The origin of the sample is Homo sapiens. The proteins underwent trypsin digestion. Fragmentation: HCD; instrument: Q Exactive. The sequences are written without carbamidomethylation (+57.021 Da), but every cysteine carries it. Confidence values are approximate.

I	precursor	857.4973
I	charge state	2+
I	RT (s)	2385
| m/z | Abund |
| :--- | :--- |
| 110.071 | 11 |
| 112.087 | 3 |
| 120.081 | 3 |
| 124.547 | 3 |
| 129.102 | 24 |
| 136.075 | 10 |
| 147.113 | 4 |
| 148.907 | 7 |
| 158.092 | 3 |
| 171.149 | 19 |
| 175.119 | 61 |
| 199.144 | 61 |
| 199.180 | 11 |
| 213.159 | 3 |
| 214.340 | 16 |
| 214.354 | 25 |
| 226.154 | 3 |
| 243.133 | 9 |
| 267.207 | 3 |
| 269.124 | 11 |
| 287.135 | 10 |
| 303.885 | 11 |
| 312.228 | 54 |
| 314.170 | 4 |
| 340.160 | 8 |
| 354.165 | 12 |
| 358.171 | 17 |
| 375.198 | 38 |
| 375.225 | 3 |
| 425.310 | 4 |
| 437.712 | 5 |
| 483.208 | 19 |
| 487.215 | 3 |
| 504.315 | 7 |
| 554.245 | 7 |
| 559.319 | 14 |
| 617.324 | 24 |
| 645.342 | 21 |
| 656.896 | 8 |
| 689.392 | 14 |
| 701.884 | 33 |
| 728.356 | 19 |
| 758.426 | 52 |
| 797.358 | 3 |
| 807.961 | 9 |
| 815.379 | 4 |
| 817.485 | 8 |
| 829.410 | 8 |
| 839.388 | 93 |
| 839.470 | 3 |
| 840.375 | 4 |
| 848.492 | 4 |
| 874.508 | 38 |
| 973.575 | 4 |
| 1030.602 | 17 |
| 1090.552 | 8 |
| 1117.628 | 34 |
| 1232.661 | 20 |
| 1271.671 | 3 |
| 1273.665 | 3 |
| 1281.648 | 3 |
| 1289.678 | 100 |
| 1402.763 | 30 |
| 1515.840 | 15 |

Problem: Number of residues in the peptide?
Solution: Number of residues: 17.

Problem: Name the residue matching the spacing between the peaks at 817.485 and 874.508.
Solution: The separation is 57.023, consistent with glycine (G) at residue mass 57.021.

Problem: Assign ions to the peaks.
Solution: 175.119 -> y1, 689.392 -> y6, 817.485 -> y7, 874.508 -> y8, 973.575 -> y9, 1030.602 -> y10, 1117.628 -> y11, 559.319 -> y11++, 1232.661 -> y12, 1289.678 -> y13, 645.342 -> y13++, 1402.763 -> y14, 701.884 -> y14++, 1515.840 -> y15, 758.426 -> y15++, 807.961 -> y16++, 199.144 -> b2, 312.228 -> b3, 425.310 -> b4, 158.092 -> y1-NH3, 1271.671 -> y13-H2O, 171.149 -> a2, 848.492 -> precursor-H2O++, 213.159 -> VL internal, 112.087 -> imm. R-NH3

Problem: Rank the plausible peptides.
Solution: VVLIGDSGVGKSNLLSR
Posterior probability: 99%
Not ruled out: none found

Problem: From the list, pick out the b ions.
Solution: b2, b3 and b4.

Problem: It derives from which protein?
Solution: Ras-related protein Rab-11B (RAB11B, Q15907), residues 14 to 30; number of other genes with the same peptide: 1.